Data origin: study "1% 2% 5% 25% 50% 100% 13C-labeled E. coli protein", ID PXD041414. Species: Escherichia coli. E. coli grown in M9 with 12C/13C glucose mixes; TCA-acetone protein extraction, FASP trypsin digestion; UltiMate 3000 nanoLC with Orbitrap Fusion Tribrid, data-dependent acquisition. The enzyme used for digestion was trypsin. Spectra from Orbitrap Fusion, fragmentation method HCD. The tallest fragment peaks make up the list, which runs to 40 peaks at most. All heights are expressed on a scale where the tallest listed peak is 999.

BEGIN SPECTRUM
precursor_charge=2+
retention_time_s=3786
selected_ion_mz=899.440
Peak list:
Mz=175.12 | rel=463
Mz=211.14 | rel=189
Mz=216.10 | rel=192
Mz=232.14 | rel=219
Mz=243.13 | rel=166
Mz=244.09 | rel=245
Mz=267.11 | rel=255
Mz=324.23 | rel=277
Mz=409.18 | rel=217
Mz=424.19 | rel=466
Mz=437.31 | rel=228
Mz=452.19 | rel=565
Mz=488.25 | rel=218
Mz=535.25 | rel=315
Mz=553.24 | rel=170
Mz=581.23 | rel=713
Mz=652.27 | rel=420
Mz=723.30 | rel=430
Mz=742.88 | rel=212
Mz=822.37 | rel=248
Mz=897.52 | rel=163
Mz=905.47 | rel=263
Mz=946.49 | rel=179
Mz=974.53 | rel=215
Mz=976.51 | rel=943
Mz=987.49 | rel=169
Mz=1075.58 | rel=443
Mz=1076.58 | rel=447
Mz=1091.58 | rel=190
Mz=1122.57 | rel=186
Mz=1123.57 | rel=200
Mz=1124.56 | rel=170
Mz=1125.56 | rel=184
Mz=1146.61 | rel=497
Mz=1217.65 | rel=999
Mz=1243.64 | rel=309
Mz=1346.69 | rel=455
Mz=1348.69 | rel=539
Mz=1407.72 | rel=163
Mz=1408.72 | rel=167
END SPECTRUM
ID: GDAAHEAAVAANVAMLMR
Match confidence: probable
Modifications: none; Formula: C74H124N24O24S2; Monoisotopic mass: 1796.8662 Da; Share of listed intensity explained: 64%; Cleavages seen: 8 of 17; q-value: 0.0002; From protein: Bifunctional protein TrpGD (trpGD, P00904); Location: 480-497; Precursor neutral mass: 1796.865 Da; Residues whose order the peaks leave open: G1-A3, A4-H5, A11-M17
Marked peaks: y1 (175.12), y8 (905.47), y9 (976.51), y10 (1075.58), y11 (1146.61), y12 (1217.65), y13 (1346.69), b3 (244.09), b5 (452.19), b6 (581.23), b7 (652.27), b8 (723.30), b9 (822.37), a3 (216.10), a5 (424.19), a6 (553.24), HE internal (267.11), AAHE internal (409.18), y10 13C (1076.58)